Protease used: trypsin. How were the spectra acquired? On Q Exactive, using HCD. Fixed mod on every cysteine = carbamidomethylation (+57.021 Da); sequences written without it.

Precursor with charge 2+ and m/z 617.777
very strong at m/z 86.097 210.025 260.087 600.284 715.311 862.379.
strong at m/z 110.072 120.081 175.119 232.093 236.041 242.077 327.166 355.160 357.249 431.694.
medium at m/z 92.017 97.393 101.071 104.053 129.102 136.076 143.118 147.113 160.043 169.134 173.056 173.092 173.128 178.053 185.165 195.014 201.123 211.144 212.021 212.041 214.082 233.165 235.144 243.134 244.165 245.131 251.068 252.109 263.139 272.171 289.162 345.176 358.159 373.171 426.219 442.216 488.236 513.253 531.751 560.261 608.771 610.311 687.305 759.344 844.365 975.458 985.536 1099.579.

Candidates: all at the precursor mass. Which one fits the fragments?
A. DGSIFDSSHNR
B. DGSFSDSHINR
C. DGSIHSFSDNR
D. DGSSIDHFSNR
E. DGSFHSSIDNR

A

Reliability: confident, 99%
Ions assigned: 175.12 y1, 289.16 y2, 426.22 y3, 513.25 y4, 600.28 y5, 715.31 y6, 358.16 y6(2+), 862.38 y7, 431.69 y7(2+), 975.46 y8, 488.24 y8(2+), 531.75 y9(2+), 560.26 y10(2+), 173.06 b2, 260.09 b3, 373.17 b4, 844.37 y7-H2O, 242.08 b3-H2O, 355.16 b4-H2O, 232.09 a3, 345.18 a4, 608.77 p-H2O(2+), 173.13 int. SI-CO, 201.12 int. SI, 252.11 int. HN, 86.10 imm(L/I), 110.07 imm(H), 120.08 imm(F)